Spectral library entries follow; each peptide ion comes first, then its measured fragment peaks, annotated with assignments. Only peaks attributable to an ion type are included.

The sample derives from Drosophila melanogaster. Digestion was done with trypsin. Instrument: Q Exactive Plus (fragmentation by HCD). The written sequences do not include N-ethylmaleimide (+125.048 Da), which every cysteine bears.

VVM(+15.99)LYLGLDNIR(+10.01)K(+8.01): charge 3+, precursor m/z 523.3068
136.076 / 27 "imm. Y",
171.149 / 100 "a2+",
199.144 / 39 "b2+",
233.132 / 31 "int(M(+15.99)L-CO)",
247.111 / 13 "int(VM(+15.99))",
249.160 / 23 "int(LY-CO)",
261.127 / 21 "int(M(+15.99)L)",
277.155 / 15 "int(LY)",
346.180 / 14 "b3+",
417.252 / 14 "y7++",
424.191 / 30 "int(M(+15.99)LY)",
473.794 / 17 "y8++",
490.283 / 10 "y12+++",
548.364 / 13 "y4+",
555.326 / 26 "y9++",
611.868 / 40 "y10++",
653.386 / 29 "y11-CH4SO++",
663.391 / 24 "y5+",
685.386 / 64 "y11++",
734.919 / 19 "y12++",
833.496 / 62 "y7+",
946.580 / 42 "y8+",
1109.644 / 27 "y9+"
Posterior probability: 99%

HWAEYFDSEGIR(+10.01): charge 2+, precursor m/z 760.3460
110.072 / 82 "imm. H",
120.081 / 15 "imm. F",
136.076 / 12 "imm. Y",
159.092 / 18 "imm. W",
185.128 / 11 "y1+",
296.151 / 58 "a2+",
324.146 / 89 "b2+",
355.233 / 9 "y3+",
377.172 / 11 "b3-H2O+",
524.224 / 9 "b4+",
571.308 / 19 "y5+",
686.333 / 6 "y6+",
751.338 / 16 "precursor-H2O++",
833.401 / 14 "y7+",
996.463 / 18 "y8+",
1125.505 / 21 "y9+",
1196.546 / 100 "y10+",
1382.626 / 38 "y11+"
Posterior probability: 99%

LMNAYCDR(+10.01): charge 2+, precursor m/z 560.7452
86.097 / 100 "imm. L/I",
87.056 / 11 "imm. N",
88.040 / 7 "imm. D",
104.053 / 8 "imm. M",
136.076 / 53 "imm. Y",
185.128 / 27 "y1+",
217.137 / 75 "a2+",
245.132 / 22 "b2+",
359.175 / 8 "b3+",
528.211 / 10 "y3+",
691.275 / 29 "y4+",
762.312 / 22 "y5+",
859.330 / 8 "y6-NH3+",
876.355 / 90 "y6+",
1007.396 / 16 "y7+"
Posterior probability: 99%